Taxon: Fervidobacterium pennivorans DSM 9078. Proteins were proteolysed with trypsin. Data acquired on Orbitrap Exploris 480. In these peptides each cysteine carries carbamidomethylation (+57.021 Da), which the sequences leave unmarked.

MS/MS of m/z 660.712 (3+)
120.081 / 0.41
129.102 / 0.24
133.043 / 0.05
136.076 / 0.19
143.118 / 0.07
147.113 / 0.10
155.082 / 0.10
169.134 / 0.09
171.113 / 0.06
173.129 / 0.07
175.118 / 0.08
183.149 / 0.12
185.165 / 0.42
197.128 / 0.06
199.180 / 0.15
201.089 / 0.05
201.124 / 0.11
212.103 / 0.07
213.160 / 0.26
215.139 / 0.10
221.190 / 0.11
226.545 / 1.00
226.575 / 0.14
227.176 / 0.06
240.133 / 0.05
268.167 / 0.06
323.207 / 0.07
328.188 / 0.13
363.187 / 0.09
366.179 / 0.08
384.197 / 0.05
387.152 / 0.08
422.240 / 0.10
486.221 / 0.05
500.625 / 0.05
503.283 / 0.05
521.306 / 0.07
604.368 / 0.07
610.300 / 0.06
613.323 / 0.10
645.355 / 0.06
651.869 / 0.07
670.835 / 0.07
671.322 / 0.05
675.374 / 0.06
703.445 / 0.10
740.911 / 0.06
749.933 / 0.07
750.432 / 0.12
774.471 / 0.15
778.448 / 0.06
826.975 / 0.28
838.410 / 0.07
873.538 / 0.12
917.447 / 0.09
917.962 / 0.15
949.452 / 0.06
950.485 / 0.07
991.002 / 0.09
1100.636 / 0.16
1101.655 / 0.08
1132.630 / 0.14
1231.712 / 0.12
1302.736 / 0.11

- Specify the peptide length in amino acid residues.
  A total of 19 residues.

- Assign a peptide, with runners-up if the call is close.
  VLDPGPVAVCVVAVLKSEK
Certainty: secure

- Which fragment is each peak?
  * 129.102 = y1-H2O
* 133.043 = imm C(cam)
* 147.113 = y1
* 185.165 = a2
* 213.160 = b2
* 268.167 = internal PVA
* 328.188 = b3
* 363.187 = y3
* 422.240 = internal PGPVA
* 521.306 = internal PGPVAV
* 604.368 = y5
* 651.869 = y12(2+)
* 703.445 = y6
* 749.933 = y14(2+)
* 750.432 = y14(2+) iso1
* 774.471 = y7
* 778.448 = y15(2+)
* 826.975 = y16(2+)
* 873.538 = y8
* 1132.630 = y10
* 1231.712 = y11
* 1302.736 = y12